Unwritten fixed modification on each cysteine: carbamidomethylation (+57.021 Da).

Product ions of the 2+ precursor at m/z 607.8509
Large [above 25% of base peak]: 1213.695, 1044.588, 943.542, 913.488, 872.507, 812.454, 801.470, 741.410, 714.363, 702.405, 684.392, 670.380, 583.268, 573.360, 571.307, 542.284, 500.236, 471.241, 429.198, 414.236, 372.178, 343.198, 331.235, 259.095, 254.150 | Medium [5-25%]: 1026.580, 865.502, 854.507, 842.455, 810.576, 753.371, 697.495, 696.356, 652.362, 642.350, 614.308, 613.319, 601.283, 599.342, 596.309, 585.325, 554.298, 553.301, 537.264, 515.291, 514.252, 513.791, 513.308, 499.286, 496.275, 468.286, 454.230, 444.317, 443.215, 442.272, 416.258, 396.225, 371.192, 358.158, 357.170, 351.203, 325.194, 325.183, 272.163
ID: AVTAAVEELKAL (very strong)
Calculated mass: 1213.6918 Da
Precursor mass error: -3.7 ppm
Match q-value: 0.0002
Protein: Chaperonin GroEL (groEL, P0A6F7)
Position in protein: 123-134
Protein's organism: Escherichia coli
Precursor neutral mass: 1213.687 Da
Cleavage: one end was not made by the enzyme
Matched peaks: 254.150 b3-H2O | 259.095 int. EE | 272.163 b3 | 325.183 b4-H2O | 331.235 y3 | 343.198 b4 | 358.158 int. VEE | 371.192 int. AAVE | 372.178 int. EEL | 396.225 b5-H2O | 414.236 b5 | 429.198 int. AVEE | 444.317 y4 | 513.308 b6 | 513.791 y10-H2O 2+ | 573.360 y5 | 599.342 precursor-NH3 2+ | 642.350 b7 | 684.392 y6-H2O | 702.405 y6 | 753.371 b8-H2O | 801.470 y7 | 854.507 y8-H2O | 872.507 y8 | 943.542 y9 | 1026.580 y10-H2O | 1044.588 y10

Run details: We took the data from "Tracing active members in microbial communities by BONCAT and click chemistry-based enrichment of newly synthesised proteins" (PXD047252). The study's record names Saccharomyces cerevisiae and Escherichia coli str. K-12 substr. W3110. The sample was digested using trypsin. The experiment used Bruker Daltonics timsTOF series as its mass spectrometer.